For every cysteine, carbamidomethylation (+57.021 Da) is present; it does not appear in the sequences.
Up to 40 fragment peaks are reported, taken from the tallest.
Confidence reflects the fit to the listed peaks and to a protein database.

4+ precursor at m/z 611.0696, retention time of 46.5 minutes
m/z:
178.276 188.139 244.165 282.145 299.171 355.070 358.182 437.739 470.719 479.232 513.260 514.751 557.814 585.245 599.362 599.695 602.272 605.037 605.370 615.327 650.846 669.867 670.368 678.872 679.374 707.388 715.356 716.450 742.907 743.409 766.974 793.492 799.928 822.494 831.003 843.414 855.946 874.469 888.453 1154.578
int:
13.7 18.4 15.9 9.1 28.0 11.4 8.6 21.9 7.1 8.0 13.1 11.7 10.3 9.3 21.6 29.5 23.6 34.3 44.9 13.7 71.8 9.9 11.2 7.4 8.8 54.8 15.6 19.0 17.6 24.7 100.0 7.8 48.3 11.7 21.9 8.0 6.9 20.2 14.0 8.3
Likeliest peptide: KQCANLQNAIADAEQRGELALK
Probability correct: 0.90
Other possibilities: none found
Theoretical neutral mass: 2440.2493 Da
Mass error: +0.0 ppm
Matched intensity: 43%
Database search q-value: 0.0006
Source protein: Keratin, type II cytoskeletal 5 (KRT5, P13647)
Organism: Homo sapiens
Order not fixed by the main ion series: K1-N5, A13-K22
Assigned peaks:
- 557.814: y10++
- 615.327: y11++ +D
- 650.846: y12++ +A
- 707.388: y13++ +I
- 742.907: y14++ +A
- 799.928: y15++ +N
- 602.272: b5
- 715.356: b6 +L
- 358.182: b6++
- 843.414: b7 +Q
- 479.232: b8++ +N
- 514.751: b9++ +A
- 585.245: b5-NH3
- 470.719: b8-NH3++
- 299.171: int. ANL
- 743.409: y14++ isotope

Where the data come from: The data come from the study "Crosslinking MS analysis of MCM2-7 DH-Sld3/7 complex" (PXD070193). Species: Saccharomyces cerevisiae. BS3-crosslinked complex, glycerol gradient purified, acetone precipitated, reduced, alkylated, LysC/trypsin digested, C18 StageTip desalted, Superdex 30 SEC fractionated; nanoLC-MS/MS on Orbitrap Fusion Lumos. Recorded for this sample: run type: fraction series; material: purified MCM2-7 double hexamer-Sld3/Sld7 protein complex; treatment: BS3 crosslinking; dose: 5 mM BS3; extract: tryptic peptides, size exclusion enriched crosslinked peptides; fraction: SEC fraction 8. The proteins were cleaved with trypsin. Mass spectrometer: Orbitrap Fusion Lumos.